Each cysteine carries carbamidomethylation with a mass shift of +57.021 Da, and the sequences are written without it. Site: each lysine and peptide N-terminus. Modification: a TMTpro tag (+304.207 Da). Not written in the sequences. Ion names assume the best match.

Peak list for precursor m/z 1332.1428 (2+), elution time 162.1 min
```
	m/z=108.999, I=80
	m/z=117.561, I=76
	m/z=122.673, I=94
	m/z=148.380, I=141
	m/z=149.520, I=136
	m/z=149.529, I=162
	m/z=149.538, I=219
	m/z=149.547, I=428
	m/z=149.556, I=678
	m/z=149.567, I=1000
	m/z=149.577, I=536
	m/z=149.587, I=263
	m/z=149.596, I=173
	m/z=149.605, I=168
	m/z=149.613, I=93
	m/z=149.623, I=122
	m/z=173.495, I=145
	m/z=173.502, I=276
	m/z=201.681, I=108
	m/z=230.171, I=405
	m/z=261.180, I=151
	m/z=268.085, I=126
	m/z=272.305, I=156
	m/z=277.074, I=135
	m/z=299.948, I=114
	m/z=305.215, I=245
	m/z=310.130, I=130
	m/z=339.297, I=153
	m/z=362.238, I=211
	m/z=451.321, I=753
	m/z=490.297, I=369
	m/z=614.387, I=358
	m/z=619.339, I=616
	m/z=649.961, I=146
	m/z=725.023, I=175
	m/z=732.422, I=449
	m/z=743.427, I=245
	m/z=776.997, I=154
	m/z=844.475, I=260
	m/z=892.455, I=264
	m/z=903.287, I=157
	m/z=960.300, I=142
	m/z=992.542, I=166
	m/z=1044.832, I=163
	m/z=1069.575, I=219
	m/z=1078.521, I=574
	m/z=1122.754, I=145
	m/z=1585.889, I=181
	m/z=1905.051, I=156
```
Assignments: 451.32: y1 +K, 614.39: y2 +Y, 743.43: y3 +E, 844.48: y4 +T, 362.24: b1 +G, 490.30: b2 +Q, 619.34: b3 +E, 732.42: b4 +L, 892.46: b5 +C, 1078.52: b7 +AD, 305.22: intact tag
Best candidate: GQELCADYSENTFTEYK (prob. 0.99)
Modifications: only the fixed ones | Chemical formula: C104[13C]14H177N23[15N]4O40S | Intensity explained: 35% | Backbone bonds with an ion: 10 of 16 | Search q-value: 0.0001 | Taxon: Bos taurus | Neutral mass: 2662.271 Da

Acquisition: Organism: Mus musculus. Digestion enzyme: trypsin. Fragmentation was carried out by HCD, with Orbitrap Fusion as the instrument.